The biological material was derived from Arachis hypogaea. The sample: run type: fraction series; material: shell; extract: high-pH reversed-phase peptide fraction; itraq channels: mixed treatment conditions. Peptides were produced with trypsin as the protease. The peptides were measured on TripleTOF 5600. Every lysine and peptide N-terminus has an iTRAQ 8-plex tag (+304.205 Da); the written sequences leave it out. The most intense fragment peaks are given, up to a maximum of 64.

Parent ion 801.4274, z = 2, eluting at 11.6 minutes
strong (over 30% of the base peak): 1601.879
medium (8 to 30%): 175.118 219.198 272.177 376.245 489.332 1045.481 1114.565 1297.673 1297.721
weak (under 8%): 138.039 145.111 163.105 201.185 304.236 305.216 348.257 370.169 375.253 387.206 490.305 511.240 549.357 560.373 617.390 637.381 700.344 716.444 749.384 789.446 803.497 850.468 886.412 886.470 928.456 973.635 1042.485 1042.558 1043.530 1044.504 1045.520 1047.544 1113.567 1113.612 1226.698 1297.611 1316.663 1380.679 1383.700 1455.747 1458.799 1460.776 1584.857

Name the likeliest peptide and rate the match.
AIAGVSVANQPDR (99%)

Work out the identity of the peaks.
175.12 (y1), 387.21 (y3), 700.34 (y6), 1113.57 (y11), 376.25 (b1), 489.33 (b2), 560.37 (b3), 617.39 (b4), 803.50 (b6), 370.17 (y3-NH3), 348.26 (a1)

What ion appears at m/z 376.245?
The identity of the m/z 376.245 peak is b1: the first residue (A), charge 1+.